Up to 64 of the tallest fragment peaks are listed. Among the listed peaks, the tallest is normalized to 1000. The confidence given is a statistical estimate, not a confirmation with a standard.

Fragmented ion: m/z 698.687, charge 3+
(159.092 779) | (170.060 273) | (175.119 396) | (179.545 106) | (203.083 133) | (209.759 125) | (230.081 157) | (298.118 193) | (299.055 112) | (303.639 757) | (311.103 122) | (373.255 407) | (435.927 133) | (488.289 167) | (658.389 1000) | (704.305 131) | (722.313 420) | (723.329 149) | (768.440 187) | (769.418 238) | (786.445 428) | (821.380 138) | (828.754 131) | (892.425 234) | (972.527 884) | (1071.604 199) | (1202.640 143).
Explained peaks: 658.389 is y6, 972.527 is y8, 159.092 is imm. W, 786.445 is y7, 722.313 is b7, 373.255 is y3, 175.119 is y1, 769.418 is y7-NH3, 892.425 is b9, 1071.604 is y9, 768.440 is y7-H2O, 488.289 is y4, 1202.640 is y10, 821.380 is b8, 203.083 is AM internal, 704.305 is b7-H2O, 311.103 is b2
Possible identities:
* YM(+15.99)ASGPVVAMVWQGLDVVR (prob. 0.99)
Modified residues: oxidation on M2
Matched intensity: 74%
Backbone bonds with an ion: 11 of 18
From protein: Nucleoside diphosphate kinase 3 (NME3, Q13232)
Location: 84-102
Protein's organism: Homo sapiens
Observed mass: 2093.039 Da

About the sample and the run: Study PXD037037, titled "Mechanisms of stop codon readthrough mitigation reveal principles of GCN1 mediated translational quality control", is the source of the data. Species in the dataset: Caenorhabditis elegans and Homo sapiens. The digesting enzyme was trypsin. The mass spectrometer used was Q Exactive HF, with HCD as the fragmentation method.